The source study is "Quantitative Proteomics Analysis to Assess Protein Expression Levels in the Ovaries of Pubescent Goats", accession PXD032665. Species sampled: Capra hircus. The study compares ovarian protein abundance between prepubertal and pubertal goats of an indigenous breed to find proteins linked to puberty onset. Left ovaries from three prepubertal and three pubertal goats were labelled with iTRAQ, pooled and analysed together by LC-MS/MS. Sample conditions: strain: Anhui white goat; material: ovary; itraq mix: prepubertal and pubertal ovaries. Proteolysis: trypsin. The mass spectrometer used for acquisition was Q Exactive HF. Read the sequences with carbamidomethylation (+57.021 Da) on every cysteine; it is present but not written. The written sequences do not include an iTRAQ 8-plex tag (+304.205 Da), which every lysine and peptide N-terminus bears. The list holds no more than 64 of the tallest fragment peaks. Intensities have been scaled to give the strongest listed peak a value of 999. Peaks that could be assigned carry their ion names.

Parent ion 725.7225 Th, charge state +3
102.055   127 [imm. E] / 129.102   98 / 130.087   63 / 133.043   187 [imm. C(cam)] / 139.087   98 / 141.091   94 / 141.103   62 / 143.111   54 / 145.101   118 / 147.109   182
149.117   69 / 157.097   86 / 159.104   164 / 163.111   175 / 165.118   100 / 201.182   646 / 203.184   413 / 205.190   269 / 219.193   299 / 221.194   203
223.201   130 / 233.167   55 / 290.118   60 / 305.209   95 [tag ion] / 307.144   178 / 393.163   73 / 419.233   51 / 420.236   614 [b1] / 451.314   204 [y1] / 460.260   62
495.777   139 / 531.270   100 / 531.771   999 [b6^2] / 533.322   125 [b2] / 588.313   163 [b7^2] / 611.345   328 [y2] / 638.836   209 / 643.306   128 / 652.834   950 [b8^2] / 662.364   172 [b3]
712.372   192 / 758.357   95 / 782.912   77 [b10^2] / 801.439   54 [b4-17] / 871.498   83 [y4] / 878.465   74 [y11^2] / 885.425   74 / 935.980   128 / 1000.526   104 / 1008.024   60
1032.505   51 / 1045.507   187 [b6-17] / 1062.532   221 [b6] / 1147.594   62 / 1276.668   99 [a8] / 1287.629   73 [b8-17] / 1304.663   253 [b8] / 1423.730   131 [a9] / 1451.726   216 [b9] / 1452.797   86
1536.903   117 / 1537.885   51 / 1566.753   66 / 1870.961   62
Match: DIEREDIEFICK, confident, 99%
Mods: only the fixed ones
Chemical formula: C81[13C]14H155N23[15N]2O30S
Theoretical neutral mass: 2174.1503 Da
Share of listed intensity explained: 50%
Backbone bonds with an ion: 9 of 11
Observed mass: 2174.146 Da